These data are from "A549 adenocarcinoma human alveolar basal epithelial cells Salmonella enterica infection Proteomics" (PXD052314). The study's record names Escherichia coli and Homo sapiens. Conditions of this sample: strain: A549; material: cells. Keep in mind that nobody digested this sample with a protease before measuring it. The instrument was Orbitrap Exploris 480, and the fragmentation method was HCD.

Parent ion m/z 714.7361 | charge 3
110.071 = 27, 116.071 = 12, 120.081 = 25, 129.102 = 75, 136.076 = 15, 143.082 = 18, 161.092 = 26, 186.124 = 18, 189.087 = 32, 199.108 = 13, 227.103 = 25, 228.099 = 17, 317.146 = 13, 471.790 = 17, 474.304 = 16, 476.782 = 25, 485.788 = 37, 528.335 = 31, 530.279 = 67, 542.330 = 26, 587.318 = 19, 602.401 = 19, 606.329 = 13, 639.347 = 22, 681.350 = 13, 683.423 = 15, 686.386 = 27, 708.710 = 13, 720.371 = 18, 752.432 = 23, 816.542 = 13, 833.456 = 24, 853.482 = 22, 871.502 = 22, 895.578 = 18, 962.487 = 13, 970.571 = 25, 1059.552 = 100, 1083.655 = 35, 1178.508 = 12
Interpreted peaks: y10 at 1059.55, y10²⁺ at 530.28, b11²⁺ at 485.79, b12 at 1083.66, b2 at 189.09, b8 at 686.39, b12²⁺ at 542.33, a2 at 161.09, b11-H2O²⁺ at 476.78, b11 at 970.57, internal PE at 227.10, y8 at 833.46, internal PELNGK at 639.35, b10 at 871.50, b7 at 587.32, internal GK at 186.12, y7 at 720.37, internal AA at 143.08, b3-H2O at 228.10, y6 at 606.33, b4 at 317.15, internal PE-CO at 199.11
ID: STGAAKAVGKVIPELNGKLTGM, 50%; or STGAAKAVGKVLPELNGKLTGM, 50%
Measured neutral mass: 2141.186 Da